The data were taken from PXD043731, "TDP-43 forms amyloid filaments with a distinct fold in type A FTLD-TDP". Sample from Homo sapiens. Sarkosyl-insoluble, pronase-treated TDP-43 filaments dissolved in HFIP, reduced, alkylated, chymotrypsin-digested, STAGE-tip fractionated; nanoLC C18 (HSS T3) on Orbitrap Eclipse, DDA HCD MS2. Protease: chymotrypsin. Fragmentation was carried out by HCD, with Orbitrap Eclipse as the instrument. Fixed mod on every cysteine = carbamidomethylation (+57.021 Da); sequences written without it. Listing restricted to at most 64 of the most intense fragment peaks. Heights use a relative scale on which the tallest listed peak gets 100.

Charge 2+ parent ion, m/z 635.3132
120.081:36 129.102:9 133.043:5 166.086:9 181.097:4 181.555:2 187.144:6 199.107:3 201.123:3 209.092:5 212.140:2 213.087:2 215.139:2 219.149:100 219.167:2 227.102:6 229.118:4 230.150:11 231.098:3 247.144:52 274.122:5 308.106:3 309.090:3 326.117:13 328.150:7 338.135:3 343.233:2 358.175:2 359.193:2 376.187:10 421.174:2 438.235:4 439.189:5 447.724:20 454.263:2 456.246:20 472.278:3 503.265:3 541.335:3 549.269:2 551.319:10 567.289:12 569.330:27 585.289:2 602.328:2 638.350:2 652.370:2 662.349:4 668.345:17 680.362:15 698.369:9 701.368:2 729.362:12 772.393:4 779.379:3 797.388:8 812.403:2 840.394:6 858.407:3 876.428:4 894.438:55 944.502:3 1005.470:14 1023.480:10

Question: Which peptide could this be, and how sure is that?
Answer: FVEPETKICF [0.99]

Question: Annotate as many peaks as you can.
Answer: 120.08 = imm(F); 133.04 = imm(C(cam)); 166.09 = y1; 199.11 = int EP-CO; 201.12 = int VE-CO; 209.09 = int EP-H2O; 212.14 = int TK-H2O; 213.09 = int ET-H2O; 219.15 = a2; 227.10 = int EP; 229.12 = int VE; 230.15 = int TK; 231.10 = int ET; 247.14 = b2; 274.12 = int IC; 308.11 = y2-H2O; 326.12 = y2; 328.15 = int PET; 343.23 = int TKI; 358.18 = b3-H2O; 359.19 = int ETK; 376.19 = b3; 447.72 = y7^2; 456.25 = int PETK; 472.28 = int ETKI; 503.27 = int TKIC; 569.33 = int PETKI; 668.35 = y5; 729.36 = int PETKIC; 779.38 = y6-H2O; 797.39 = y6; 876.43 = y7-H2O; 894.44 = y7; 944.50 = b8; 1005.47 = y8-H2O; 1023.48 = y8

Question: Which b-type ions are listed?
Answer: b2, b3 and b8.

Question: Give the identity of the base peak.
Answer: Ion a2 is the peak at m/z 219.149: the first 2 residues (FV), charge 1+, minus CO.

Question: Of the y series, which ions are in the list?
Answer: y1, y2, y5, y6, y7 and y8.

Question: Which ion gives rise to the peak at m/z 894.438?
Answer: It is y7 at m/z 894.438: the last 7 residues (PETKICF), charge 1+.